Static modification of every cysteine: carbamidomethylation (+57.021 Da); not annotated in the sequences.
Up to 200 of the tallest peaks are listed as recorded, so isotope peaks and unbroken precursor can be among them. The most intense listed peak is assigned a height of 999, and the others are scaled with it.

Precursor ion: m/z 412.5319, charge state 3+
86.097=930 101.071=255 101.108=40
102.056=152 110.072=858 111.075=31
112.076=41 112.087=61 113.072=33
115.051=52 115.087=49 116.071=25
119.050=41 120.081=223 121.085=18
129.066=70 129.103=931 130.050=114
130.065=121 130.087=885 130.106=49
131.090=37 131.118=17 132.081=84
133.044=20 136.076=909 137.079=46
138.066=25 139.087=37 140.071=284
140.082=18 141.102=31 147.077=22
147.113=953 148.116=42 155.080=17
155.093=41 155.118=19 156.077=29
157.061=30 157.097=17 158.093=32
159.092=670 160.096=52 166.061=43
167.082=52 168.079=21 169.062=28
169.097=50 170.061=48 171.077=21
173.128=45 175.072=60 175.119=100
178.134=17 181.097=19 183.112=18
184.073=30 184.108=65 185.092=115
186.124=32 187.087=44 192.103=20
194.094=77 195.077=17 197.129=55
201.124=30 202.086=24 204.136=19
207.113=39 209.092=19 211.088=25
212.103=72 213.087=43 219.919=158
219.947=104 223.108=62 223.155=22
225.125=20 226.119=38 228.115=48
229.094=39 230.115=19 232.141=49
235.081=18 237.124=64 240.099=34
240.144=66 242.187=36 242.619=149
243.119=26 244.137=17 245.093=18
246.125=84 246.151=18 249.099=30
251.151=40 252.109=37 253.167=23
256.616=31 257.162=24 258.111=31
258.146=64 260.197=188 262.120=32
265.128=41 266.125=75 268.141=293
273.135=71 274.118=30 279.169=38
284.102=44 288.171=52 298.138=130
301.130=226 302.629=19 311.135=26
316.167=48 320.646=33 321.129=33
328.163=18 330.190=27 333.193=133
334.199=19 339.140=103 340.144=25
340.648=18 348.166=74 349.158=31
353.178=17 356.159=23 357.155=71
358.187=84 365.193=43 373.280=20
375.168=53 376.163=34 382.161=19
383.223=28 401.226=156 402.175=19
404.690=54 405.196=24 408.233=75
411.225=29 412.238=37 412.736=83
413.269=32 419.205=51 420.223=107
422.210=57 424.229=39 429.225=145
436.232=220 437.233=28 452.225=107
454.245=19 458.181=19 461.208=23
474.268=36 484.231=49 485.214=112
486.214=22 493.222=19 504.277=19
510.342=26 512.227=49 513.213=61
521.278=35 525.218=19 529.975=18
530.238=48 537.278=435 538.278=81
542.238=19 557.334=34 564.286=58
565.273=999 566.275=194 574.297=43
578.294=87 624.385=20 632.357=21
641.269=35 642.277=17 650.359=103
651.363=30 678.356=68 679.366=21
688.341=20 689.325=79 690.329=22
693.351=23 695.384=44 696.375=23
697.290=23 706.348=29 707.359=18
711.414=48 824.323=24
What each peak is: 101.07: a1 | 101.11: imm. K | 110.07: imm. H | 111.08: imm. H M+1 | 129.10: y1-H2O | 130.09: y1-NH3 | 131.09: y1-NH3 M+1 | 136.08: imm. Y | 137.08: imm. Y M+1 | 147.11: y1 | 148.12: y1 M+1 | 159.09: imm. W | 160.10: imm. W M+1 | 212.10: b2-H2O | 213.09: b2-NH3 | 230.12: b2 | 256.62: b4-H2O 2+ | 316.17: y2-NH3 | 320.65: b5-H2O 2+ | 333.19: y2 | 334.20: y2 M+1 | 349.16: b6-H2O 2+ | 375.17: b3-H2O | 402.18: internal TYH | 420.22: y3 | 422.21: y7 2+ | 486.21: internal YHQG | 512.23: b4-H2O | 513.21: b4-NH3 | 521.28: y4 | 530.24: b4 | 578.29: y5 | 641.27: b5-NH3 | 642.28: b5-NH3 M+1 | 688.34: y6-H2O | 689.33: y6-NH3 | 690.33: y6-NH3 M+1 | 706.35: y6
Likeliest peptide: QTYHQGTSWK
Confidence: 99%
Other possibilities: none found
Modifications: none | Formula: C55H78N16O17 | Theoretical neutral mass: 1234.5731 Da | Explained intensity: 39% | Backbone bonds with an ion: 8 of 9 | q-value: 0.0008 | Protein match: Rhoptry neck protein 3 (PF3D7_1252100, Q8I4R5) | Species: Plasmodium falciparum | Measured neutral mass: 1234.574 Da | Order not shown by the fragments: Q1-T2

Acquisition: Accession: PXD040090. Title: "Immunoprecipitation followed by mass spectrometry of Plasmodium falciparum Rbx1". The sample was taken from Plasmodium falciparum 3D7. The sample: genotype: episomal PfRbx1-myc expression; treatment: Myc-Trap immunoprecipitation; extract: anti-Myc immunoprecipitate eluate. Digestion: trypsin. Peptides were fragmented with HCD and the spectra were recorded on Q Exactive HF.